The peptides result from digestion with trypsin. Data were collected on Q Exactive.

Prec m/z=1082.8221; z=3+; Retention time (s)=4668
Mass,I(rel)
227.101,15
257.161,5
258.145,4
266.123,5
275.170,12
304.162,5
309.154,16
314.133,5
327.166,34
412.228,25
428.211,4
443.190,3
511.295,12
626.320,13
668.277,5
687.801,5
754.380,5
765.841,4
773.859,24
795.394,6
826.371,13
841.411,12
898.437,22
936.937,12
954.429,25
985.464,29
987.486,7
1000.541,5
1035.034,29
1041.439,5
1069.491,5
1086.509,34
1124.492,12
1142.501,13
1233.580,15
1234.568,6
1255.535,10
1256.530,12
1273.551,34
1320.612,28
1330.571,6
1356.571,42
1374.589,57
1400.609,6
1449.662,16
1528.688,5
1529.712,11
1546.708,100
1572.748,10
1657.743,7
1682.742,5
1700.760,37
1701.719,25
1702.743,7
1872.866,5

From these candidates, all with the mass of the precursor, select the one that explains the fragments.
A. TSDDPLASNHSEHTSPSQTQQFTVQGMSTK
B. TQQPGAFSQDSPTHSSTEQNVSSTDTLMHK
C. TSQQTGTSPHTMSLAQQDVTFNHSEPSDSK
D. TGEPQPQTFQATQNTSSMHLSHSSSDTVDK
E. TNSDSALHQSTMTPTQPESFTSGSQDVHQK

E, TNSDSALHQSTMTPTQPESFTSGSQDVHQK.

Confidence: confident, 99%
Assigned peaks:
  275.170 y2 +QK
  412.228 y3 +H
  511.295 y4 +V
  626.320 y5 +D
  754.380 y6 +Q
  841.411 y7 +S
  898.437 y8 +G
  985.464 y9 +S
  1086.509 y10 +T
  1233.580 y11 +F
  1320.612 y12 +S
  1449.662 y13 +E
  1546.708 y14 +P
  773.859 y14^2
  1872.866 y17 +PTQ
  936.937 y17^2
  826.371 b8
  954.429 b9 +Q
  1142.501 b11 +ST
  1273.551 b12 +M
  1374.589 b13 +T
  687.801 b13^2
  1700.760 b16 +PTQ
  257.161 y2-H2O
  258.145 y2-NH3
  1069.491 y10-NH3
  1528.688 y14-H2O
  1657.743 y15-NH3
  1124.492 b11-H2O
  1255.535 b12-H2O
  1256.530 b12-NH3
  1356.571 b13-H2O
  1682.742 b16-H2O
  227.101 internal PE
  266.123 internal HQ
  309.154 internal PTQ-H2O
  314.133 internal PES
  327.166 internal PTQ
  428.211 internal TPTQ